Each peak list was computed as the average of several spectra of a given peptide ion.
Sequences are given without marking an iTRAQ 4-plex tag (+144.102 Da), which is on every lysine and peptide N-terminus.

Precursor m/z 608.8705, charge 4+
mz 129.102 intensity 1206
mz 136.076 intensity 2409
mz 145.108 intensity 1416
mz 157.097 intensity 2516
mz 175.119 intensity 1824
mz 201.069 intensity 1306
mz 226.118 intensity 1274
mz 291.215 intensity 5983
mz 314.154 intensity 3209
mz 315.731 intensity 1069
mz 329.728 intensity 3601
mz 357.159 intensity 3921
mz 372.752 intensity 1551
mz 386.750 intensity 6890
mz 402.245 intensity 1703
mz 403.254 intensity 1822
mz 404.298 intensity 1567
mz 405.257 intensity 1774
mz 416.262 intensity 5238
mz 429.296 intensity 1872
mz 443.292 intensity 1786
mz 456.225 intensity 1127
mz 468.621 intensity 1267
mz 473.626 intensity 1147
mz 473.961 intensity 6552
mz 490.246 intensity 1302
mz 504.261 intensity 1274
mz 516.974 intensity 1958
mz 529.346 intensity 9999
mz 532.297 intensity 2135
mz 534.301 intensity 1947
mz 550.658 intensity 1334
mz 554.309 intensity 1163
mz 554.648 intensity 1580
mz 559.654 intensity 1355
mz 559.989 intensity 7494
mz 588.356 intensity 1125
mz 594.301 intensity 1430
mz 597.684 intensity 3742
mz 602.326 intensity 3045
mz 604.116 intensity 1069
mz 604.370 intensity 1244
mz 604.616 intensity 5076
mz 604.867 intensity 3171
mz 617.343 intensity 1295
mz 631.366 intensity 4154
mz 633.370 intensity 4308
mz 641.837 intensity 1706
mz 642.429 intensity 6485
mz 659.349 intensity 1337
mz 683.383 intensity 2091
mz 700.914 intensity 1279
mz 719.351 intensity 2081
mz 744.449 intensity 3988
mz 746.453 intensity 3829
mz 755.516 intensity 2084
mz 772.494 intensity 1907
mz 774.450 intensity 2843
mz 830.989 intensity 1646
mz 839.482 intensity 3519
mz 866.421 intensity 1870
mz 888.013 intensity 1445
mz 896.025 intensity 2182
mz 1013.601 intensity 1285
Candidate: KLQNIFKDEELLLIQR - 99%
Modified residues: only the fixed ones; Matched intensity: 51%; Backbone bonds with an ion: 11 of 15; Order taken from the database: K1-Q3, K7-D8, I14-Q15
Peak identities: y1 = 175.119; y3 = 416.262; y4 = 529.346; y5 = 642.429; y6 = 755.516; y8 = 1013.601; y10++ = 700.914; y11++ = 774.450; y12++ = 830.989; y13++ = 888.013; b3++ = 329.728; b4 = 772.494; b4++ = 386.750; b5++ = 443.292; b8+++ = 473.961; b9+++ = 516.974; b10++ = 839.482; b10+++ = 559.989; b11++ = 896.025; b11+++ = 597.684; p-H2O++++ = 604.370; p-NH3++++ = 604.616; intact tag = 145.108; p-NH3++++ isotope = 604.867

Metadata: Sample species: Plasmodium falciparum. Dissociation method: HCD.